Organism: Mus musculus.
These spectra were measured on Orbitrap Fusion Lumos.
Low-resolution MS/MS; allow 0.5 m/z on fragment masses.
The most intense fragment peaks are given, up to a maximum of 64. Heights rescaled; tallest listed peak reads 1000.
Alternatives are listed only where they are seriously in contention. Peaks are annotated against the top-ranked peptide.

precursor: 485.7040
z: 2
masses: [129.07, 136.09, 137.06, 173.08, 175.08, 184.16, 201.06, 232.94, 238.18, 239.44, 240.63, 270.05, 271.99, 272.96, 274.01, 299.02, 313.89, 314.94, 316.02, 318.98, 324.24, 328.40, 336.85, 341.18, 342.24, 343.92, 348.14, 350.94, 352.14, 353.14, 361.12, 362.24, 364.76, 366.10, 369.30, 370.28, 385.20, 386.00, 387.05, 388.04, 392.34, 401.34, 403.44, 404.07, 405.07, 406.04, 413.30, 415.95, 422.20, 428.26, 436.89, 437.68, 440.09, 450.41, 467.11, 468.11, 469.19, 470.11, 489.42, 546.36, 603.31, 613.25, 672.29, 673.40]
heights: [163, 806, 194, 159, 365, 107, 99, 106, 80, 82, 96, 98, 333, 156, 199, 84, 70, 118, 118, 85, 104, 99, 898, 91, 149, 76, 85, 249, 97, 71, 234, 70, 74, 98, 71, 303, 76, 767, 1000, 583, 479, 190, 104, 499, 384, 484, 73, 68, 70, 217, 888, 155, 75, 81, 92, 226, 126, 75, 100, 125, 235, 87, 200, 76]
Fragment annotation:
a2 173.08
y1 175.08
b2 201.06
b3-H3PO4 270.05
y7-H3PO4²⁺ 336.85
y3 361.12
y3 isotope 362.24
y7²⁺ 386.00
prec-H3PO4²⁺ 436.89
y8²⁺ 450.41
y4 489.42
y5 546.36
y6 603.31
y7-H3PO4 672.29
y7-H3PO4 isotope 673.40
Sequence: AES(+79.97)GGKGER - 0.99
Modifications: phosphorylation on S3
Chemical formula: C34H60N13O18P
Calculated mass: 969.3917 Da
Bond coverage: 7 of 8
Taxon: Mus musculus
Measured neutral mass: 969.393 Da
Stretches of unproven order: G7-E8